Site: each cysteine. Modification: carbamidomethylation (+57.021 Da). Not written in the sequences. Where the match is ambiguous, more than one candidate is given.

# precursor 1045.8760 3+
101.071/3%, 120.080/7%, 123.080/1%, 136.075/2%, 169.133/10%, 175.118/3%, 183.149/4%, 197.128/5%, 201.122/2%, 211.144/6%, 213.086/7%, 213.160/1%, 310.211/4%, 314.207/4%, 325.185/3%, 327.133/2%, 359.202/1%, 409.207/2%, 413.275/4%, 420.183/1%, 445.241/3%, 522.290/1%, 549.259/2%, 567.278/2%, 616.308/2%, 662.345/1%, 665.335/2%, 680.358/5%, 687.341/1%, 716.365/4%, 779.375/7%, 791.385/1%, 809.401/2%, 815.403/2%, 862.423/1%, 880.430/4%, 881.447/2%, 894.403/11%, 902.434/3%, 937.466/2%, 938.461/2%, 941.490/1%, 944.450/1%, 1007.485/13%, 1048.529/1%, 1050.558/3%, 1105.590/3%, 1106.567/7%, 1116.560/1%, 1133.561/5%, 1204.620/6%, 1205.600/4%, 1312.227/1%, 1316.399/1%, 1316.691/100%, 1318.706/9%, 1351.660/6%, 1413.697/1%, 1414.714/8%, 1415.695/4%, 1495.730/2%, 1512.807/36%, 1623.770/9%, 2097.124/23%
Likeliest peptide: SAPDPVLEAGPVAFGSQPVPLVLDNGSFQAR 0.99
Precursor error: +0.8 ppm
Bond coverage: 16 of 30
Protein match: Actin-related protein 5 (Actr5, Q80US4)
Organism: Mus musculus
Neutral mass: 3134.606 Da
Residues the ladder does not order: S1-V6, P11-V12, F14-S16, P18-V19, P20-L21, G26-A30
Explained peaks:
mz,ion
175.118,y1+ +R
665.335,y6+
779.375,y7+ +N
894.403,y8+ +D
1007.485,y9+ +L
1106.567,y10+ +V
1316.691,y12+ +PL
1512.807,y14+ +PV
567.278,b6+
680.358,b7+ +L
809.401,b8+ +E
880.430,b9+ +A
937.466,b10+ +G
1133.561,b12+ +PV
1204.620,b13+ +A
1495.730,b16+ +FGS
1623.770,b17+ +Q
549.259,b6-H2O+
662.345,b7-H2O+
791.385,b8-H2O+
862.423,b9-H2O+
1105.590,a12+
169.133,internal-PV-CO
183.149,internal-PL-CO
197.128,internal-PV
211.144,internal-PL
213.086,internal-PD
213.160,internal-VL
310.211,internal-PVL
325.185,internal-QPV
409.207,internal-PDPV
420.183,internal-FGSQ
522.290,internal-PDPVL
101.071,imm Q
120.080,imm F
938.461,b10+ 13C

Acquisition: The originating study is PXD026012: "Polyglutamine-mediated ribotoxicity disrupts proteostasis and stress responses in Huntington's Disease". Organisms in this study: Homo sapiens and Mus musculus. Recorded for this sample: method: HCD, Orbitrap MS/MS peak list (MaxQuant). The peptides result from digestion with trypsin. The software merged each recognised isotope cluster into one peak at charge 1.